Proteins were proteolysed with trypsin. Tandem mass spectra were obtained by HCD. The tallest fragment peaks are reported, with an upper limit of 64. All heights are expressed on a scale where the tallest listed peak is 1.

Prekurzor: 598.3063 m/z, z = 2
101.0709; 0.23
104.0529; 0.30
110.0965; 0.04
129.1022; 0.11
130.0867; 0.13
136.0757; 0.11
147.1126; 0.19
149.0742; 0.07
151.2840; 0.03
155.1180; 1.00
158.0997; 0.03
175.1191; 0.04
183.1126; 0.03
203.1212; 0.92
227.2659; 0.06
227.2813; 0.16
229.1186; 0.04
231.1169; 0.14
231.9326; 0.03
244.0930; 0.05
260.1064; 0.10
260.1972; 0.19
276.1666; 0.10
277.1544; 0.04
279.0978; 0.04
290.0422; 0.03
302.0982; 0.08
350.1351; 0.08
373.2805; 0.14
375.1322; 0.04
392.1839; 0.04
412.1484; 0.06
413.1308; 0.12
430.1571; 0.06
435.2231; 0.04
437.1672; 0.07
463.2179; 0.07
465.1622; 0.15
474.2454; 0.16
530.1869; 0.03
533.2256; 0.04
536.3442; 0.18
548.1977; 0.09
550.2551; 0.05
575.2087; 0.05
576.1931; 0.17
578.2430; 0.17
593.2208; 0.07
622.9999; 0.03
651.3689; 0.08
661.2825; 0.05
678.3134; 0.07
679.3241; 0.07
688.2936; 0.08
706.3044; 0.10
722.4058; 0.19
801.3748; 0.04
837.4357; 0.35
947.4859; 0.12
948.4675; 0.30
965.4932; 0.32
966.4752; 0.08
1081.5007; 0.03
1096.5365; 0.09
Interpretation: VMQDADYLIK
Chance of being right: 99%
Calculated mass: 1194.5955 Da; Share of listed intensity explained: 61%; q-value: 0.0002; Termini: one end was not made by the enzyme; Residues whose order the peaks leave open: none
Ion assignments: immonium Q = 101.0709; immonium M = 104.0529; y1-H2O = 129.1022; y1-NH3 = 130.0867; immonium Y = 136.0757; y1 = 147.1126; a2 = 203.1212; b2 = 231.1169; int QD = 244.0930; int MQ = 260.1064; y2 = 260.1972; int YL = 277.1544; int DY = 279.0978; int DAD = 302.0982; int ADY = 350.1351; y3 = 373.2805; int MQD = 375.1322; int DYL = 392.1839; int QDAD = 430.1571; int ADYL = 463.2179; int DADY = 465.1622; y8-H2O²⁺ = 474.2454; y4 = 536.3442; y5 = 651.3689; y6 = 722.4058; y7 = 837.4357; y8-H2O = 947.4859; y8-NH3 = 948.4675; y8 = 965.4932; y9 = 1096.5365